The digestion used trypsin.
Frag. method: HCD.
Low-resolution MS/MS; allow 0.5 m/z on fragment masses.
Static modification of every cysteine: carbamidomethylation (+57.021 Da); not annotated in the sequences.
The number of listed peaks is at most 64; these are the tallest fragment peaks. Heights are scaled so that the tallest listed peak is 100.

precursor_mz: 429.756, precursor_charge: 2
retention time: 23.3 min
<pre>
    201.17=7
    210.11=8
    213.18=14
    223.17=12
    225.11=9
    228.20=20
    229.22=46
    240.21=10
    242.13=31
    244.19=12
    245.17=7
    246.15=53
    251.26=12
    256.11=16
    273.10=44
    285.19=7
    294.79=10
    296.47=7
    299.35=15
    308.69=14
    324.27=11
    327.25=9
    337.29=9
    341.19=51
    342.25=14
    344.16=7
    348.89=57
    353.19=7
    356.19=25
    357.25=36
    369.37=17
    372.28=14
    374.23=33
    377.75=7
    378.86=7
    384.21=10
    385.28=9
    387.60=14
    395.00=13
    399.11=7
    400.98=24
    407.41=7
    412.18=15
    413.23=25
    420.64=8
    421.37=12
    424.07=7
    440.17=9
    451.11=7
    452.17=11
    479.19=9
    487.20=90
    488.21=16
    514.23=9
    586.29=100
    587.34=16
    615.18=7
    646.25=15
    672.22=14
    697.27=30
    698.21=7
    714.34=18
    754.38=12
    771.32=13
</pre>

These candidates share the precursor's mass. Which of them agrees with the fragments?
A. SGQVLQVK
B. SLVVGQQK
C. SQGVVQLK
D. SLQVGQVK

Chosen: A (SGQVLQVK). Ion matches (b and y): 10 for A, 3 for B, 6 for C and 4 for D.

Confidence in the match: high, 99%
Fragment matches:
| m/z | ion |
|---|---|
| 586.29 | y5 |
| 487.20 | y4 |
| 246.15 | y2 |
| 273.10 | b3 |
| 374.23 | y3 |
| 356.19 | y3-H2O |
| 714.34 | y6 |
| 488.21 | y4 isotope |
| 587.34 | y5 isotope |
| 256.11 | b3-NH3 |
| 372.28 | b4 |
| 771.32 | y7 |
| 244.19 | y4++ |
| 754.38 | y7-NH3 |
| 344.16 | a4 |